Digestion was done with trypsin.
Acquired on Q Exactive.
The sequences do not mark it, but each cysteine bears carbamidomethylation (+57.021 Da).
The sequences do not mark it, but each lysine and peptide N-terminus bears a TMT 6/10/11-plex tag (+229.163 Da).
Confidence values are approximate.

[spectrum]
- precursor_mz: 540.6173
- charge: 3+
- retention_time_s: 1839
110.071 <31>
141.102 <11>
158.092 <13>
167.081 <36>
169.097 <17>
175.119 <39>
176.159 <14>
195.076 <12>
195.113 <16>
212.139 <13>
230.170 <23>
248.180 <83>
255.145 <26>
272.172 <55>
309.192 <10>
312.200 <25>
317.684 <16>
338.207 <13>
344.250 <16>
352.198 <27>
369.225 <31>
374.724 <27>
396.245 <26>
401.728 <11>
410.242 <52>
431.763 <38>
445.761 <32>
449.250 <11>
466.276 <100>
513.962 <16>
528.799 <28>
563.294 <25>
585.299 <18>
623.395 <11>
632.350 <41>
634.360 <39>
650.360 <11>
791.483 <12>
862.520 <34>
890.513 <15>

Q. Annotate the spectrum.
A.
175.12  y1 +R
272.17  y2 +P
369.23  y3 +P
466.28  y4 +P
374.72  b5(2+)
410.24  b6(2+) +A
890.51  b7 +A
445.76  b7(2+)
158.09  y1-17
255.15  y2-17
352.20  y3-17
449.25  y4-17
632.35  y6-98
634.36  b4-17
317.68  b4-17(2+)
401.73  b6-17(2+)
528.80  b9-98(2+)
862.52  a7
141.10  int AP-28
169.10  int AP
195.11  int PP
110.07  H immonium
230.17  whole tag

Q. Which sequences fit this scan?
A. {"RHGAPAAPS(+79.97)PPPR": "99%"}

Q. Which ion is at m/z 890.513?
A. The peak at m/z 890.513 is assigned to b7, which represents the first 7 residues (RHGAPAA), charge 1+.

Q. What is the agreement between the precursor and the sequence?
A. That is an error of +0.3 ppm, since the calculated m/z is 540.6171.